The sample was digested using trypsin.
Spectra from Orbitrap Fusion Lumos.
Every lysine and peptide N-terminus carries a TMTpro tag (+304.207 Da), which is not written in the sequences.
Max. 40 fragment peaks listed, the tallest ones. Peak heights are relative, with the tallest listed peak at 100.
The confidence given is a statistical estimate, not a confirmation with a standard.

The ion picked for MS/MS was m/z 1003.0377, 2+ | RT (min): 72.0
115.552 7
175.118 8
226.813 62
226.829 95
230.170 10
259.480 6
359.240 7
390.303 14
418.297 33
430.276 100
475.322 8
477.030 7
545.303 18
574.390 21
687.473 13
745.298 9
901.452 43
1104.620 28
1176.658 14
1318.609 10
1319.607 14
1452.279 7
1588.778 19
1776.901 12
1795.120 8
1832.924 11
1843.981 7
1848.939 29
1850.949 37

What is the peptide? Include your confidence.
IGVLTSGGDAPGMN(+0.98)AAIR (prob. 99%)

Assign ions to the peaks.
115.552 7 none
175.118 8 y1
226.813 62 none
226.829 95 none
230.170 10 none
259.480 6 none
359.240 7 y3
390.303 14 a1
418.297 33 b1
430.276 100 y4
475.322 8 b2
477.030 7 none
545.303 18 y5
574.390 21 b3
687.473 13 b4
745.298 9 none
901.452 43 y9
1104.620 28 b9
1176.658 14 none
1318.609 10 y14
1319.607 14 y14 iso1
1452.279 7 none
1588.778 19 none
1776.901 12 none
1795.120 8 none
1832.924 11 none
1843.981 7 none
1848.939 29 none
1850.949 37 none

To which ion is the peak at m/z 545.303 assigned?
m/z 545.303 represents y5, namely the last 5 residues (NAAIR), charge 1+.

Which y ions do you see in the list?
y1, y3, y4, y5, y9 and y14.

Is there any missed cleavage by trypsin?
No, none.

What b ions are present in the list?
b1, b2, b3, b4 and b9.